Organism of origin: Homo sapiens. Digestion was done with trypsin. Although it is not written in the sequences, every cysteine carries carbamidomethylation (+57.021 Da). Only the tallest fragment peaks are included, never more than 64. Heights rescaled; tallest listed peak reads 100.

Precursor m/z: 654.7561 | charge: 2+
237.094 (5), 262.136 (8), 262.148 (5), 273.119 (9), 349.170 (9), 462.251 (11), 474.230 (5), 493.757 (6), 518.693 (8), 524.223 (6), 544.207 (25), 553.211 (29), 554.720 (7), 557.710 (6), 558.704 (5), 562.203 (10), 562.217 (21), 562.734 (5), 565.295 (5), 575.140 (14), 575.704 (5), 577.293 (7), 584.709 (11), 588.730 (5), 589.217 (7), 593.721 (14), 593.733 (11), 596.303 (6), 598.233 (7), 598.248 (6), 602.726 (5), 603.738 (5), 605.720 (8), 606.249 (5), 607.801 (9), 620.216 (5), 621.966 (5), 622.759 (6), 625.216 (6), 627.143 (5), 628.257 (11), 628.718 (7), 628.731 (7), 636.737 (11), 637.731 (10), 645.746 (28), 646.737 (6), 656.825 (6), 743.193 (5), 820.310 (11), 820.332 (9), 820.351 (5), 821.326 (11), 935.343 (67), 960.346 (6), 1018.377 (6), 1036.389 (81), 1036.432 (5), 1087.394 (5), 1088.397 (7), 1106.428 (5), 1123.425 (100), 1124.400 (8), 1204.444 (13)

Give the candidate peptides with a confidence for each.
  NASTDY(+79.97)DLSDK (prob. 99%)

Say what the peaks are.
262.136 (y2); 273.119 (b3); 349.170 (y3); 462.251 (y4); 518.693 (y8(2+)); 553.211 (y9-H2O(2+)); 562.217 (y9(2+)); 575.140 (int TDY(+79.97)D); 577.293 (y5); 588.730 (y10-H2O(2+)); 589.217 (y10-NH3(2+)); 645.746 (precursor-H2O(2+)); 820.310 (y6); 935.343 (y7); 960.346 (b8); 1018.377 (y8-H2O); 1036.389 (y8); 1123.425 (y9)

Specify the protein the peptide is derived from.
Large ribosomal subunit protein uL3 (RPL3, P39023), residues 302 to 312.